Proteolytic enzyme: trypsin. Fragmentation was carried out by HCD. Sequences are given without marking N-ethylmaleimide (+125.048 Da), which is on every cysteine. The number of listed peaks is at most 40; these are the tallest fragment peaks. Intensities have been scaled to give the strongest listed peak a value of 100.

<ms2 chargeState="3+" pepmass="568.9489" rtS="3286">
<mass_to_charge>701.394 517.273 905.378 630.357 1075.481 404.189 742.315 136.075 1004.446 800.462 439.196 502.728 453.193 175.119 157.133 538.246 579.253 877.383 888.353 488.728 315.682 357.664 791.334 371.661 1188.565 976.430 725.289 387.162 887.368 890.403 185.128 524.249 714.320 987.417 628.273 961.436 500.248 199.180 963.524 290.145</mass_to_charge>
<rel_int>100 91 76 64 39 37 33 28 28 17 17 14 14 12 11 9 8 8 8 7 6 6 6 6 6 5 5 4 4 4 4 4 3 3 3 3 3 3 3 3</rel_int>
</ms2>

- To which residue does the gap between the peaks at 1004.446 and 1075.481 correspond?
  Here the gap is 71.035, a match for alanine (A) with its residue mass of 71.037.

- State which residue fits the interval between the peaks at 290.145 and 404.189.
  Between the peaks lies a gap of 114.044, matching asparagine (N), for which the residue mass is 114.043.

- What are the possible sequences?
  NPTHEYYVAILNDR
Assignment confidence: 0.99
Next best: none close

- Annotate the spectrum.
  * 136.075 = Y immonium
* 157.133 = int. AI-CO
* 175.119 = y1
* 185.128 = int. AI
* 290.145 = y2
* 315.682 = y5^2
* 371.661 = b6^2
* 387.162 = y3-NH3
* 404.189 = y3
* 453.193 = b7^2
* 500.248 = y4-NH3
* 502.728 = b8^2
* 517.273 = y4
* 538.246 = b9^2
* 579.253 = b5
* 628.273 = int. PTHEY
* 630.357 = y5
* 701.394 = y6
* 714.320 = a6
* 725.289 = b6-NH3
* 742.315 = b6
* 791.334 = int. PTHEYY
* 800.462 = y7
* 877.383 = a7
* 887.368 = b7-H2O
* 888.353 = b7-NH3
* 905.378 = b7
* 963.524 = y8
* 987.417 = b8-NH3
* 1004.446 = b8
* 1075.481 = b9
* 1188.565 = b10

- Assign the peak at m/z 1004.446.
  Ion b8 is the peak at m/z 1004.446: the first 8 residues (NPTHEYYV), charge 1+.

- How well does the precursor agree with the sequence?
  With a calculated m/z of 568.9495, the error comes to -1.1 ppm.

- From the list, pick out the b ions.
  b5, b6, b7, b8, b9 and b10.